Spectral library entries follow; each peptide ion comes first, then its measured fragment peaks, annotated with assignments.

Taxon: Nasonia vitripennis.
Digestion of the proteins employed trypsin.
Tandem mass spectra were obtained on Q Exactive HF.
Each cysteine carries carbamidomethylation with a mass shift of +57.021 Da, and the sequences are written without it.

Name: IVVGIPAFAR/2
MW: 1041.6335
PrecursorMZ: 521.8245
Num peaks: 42
84.0814 1
86.0968 87 Imm-L/I
110.0715 1
120.0809 5 Imm-F
129.1020 4 int VG-CO
136.0750 1
157.0960 1 int VG
169.0974 1 int PA
171.1484 4 int VV-CO
175.1187 10 y1
185.1645 100 a2
199.1438 3 int VV
201.1228 4
213.1593 74 b2
225.1594 2
229.1175 2
242.1859 3
256.1649 5 int VVG
270.1805 10 int VGI
281.1602 13 y5++
284.1951 5
312.2279 4 b3
316.1653 3 int PAF
324.2265 1
341.2550 6 a4
355.2690 2
369.2483 17 b4
383.2659 7
387.2004 1 int PAFA
454.3361 3
464.2589 3 y4
501.2841 1
544.2870 7 y5-NH3
548.3166 1
561.3132 91 y5
661.3922 1
674.3953 6 y6
701.4538 3
731.4176 48 y7
830.4867 92 y8
929.5609 5 y9
930.5465 3
ID confidence: secure

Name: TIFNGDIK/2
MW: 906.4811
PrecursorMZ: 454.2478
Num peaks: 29
72.0813 3
74.0606 4 a1
84.0451 2
84.0811 2 Imm-K-NH3
86.0968 18 Imm-L/I
101.0712 6
120.0807 9 Imm-F
129.1019 6 y1-H2O
130.0861 2 y1-NH3
136.0753 3
142.1219 2
143.1178 4
147.1125 6 y1
169.1332 2
171.1489 1
187.1436 100 a2
215.1384 15 b2
233.1642 3
260.1962 14 y2
262.1178 3 int FN
287.0983 2 int NGD
417.1416 3
432.2437 4 y4
434.1660 9 int FNGD
519.2570 3
529.2570 1 y5-NH3
546.2867 6 y5
646.3168 1
693.3552 28 y6
ID confidence: secure